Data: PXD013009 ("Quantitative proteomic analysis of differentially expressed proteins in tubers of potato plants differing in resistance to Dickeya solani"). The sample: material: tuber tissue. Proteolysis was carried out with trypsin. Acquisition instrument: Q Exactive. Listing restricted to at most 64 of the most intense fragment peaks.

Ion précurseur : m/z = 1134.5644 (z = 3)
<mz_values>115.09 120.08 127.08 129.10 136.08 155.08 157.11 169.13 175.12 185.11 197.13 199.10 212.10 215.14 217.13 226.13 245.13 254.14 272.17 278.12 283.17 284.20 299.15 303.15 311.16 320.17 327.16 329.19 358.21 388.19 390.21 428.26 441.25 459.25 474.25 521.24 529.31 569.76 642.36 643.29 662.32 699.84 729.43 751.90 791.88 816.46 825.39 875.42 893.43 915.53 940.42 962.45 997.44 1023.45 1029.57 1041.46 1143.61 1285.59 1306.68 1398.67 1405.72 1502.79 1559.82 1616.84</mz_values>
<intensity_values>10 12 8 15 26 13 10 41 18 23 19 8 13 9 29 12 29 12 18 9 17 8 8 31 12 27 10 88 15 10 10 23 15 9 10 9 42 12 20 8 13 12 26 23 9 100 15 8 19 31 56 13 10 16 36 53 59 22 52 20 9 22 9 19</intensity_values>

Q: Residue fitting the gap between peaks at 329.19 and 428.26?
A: Between the peaks lies a gap of 99.07, matching valine (V), for which the residue mass is 99.07.

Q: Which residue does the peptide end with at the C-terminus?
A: Arginine, symbol R.

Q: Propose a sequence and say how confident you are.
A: YRPSSAYDTPFLTTNAGGPVYNNVSSLTVGPR, probability 0.99

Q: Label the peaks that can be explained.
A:
120.08 → F immonium
136.08 → Y immonium
155.08 → internal GP
175.12 → y1
197.13 → internal PV
212.10 → internal GGP
245.13 → internal PF
303.15 → b2-NH3
320.17 → b2
329.19 → y3
358.21 → internal PFL
388.19 → internal TTNA
428.26 → y4
521.24 → b9 2+
529.31 → y5
569.76 → b10 2+
662.32 → b6
699.84 → b12 2+
729.43 → y7
751.90 → y14 2+
791.88 → b14-H2O 2+
816.46 → y8
825.39 → b7
893.43 → b16 2+
915.53 → y9
940.42 → b8
1023.45 → b9-H2O
1029.57 → y10
1041.46 → b9
1143.61 → y11
1285.59 → b11
1306.68 → y12
1398.67 → b12
1502.79 → y14
1559.82 → y15
1616.84 → y16

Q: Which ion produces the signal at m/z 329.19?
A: Ion: y3. m/z: 329.19. Corresponds to the last 3 residues (GPR), charge 1+.

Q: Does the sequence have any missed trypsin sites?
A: No missed cleavages.